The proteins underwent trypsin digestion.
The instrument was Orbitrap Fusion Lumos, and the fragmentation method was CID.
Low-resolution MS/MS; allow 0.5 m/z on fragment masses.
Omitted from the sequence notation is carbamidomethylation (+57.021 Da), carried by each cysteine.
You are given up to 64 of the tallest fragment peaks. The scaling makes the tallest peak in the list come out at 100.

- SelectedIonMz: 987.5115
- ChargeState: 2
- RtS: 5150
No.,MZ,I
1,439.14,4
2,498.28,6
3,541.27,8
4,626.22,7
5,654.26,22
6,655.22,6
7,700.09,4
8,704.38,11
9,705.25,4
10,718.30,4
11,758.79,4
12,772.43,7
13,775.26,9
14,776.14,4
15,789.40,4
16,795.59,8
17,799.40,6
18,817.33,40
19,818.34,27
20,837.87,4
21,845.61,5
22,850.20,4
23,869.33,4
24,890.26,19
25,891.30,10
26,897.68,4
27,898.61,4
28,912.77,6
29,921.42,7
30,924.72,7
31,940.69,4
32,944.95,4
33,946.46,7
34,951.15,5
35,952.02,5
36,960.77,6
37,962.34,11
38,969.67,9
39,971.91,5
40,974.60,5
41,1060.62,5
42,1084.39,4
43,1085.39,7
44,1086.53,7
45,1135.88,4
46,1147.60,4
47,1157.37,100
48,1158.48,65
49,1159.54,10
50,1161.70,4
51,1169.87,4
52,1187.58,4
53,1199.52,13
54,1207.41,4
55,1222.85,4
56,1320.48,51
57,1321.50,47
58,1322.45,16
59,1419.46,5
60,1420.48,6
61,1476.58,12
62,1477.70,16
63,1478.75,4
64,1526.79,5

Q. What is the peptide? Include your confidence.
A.
1. AIAELGVYPAVDPLDSTSR - 0.99

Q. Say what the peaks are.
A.
mz,ion
1157.37,y11
1158.48,y11 iso1
1320.48,y12
1321.50,y12 iso1
817.33,b8
818.34,b8 iso1
654.26,b7
890.26,y8
1199.52,b12
1476.58,y14
891.30,y8 iso1
775.26,y7
626.22,a7
799.40,b8-18
498.28,b5
655.22,b7 iso1
952.02,y18^2
1084.39,b11
789.40,a8
776.14,y7 iso1

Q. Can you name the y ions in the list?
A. y7, y8, y11, y12, y14 and y18.

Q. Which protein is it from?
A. ATP synthase subunit beta (PIBRA_LOCUS14403, A0A9P0U0D6, Pieris brassicae), residues 447 to 465 (other genes whose proteins hold it: 1).